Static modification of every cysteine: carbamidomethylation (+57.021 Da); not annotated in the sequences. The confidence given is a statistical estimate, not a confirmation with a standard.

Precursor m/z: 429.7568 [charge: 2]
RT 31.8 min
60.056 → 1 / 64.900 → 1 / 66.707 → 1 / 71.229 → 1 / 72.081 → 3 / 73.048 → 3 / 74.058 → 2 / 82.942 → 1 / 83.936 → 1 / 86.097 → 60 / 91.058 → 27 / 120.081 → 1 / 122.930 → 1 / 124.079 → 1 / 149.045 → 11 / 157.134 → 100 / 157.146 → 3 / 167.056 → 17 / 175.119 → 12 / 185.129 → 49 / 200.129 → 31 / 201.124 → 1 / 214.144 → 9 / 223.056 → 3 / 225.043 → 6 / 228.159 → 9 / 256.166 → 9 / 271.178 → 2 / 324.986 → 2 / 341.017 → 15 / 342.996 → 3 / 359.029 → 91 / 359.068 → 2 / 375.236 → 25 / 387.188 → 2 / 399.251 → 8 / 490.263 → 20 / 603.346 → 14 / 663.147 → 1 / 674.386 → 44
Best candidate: ALALDSLR
Reliability: high
Elemental formula: C37H67N11O12; Precursor error: +2.3 ppm; Bond coverage: 5 of 7; Source protein: Aminopeptidase (SMACR_00380, A0A8S8ZP02)
Explained peaks: {"86.097": "L/I immonium", "157.134": "a2", "175.119": "y1", "185.129": "b2", "201.124": "int SL", "256.166": "b3", "271.178": "y2-17", "375.236": "y3", "387.188": "int ALDS", "490.263": "y4", "603.346": "y5", "674.386": "y6"}

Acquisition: Source species: Sordaria macrospora. Conditions of this sample: genotype: wild type; medium: SWG medium. Digestion enzyme: trypsin. Instrument: Q Exactive HF (fragmentation by HCD).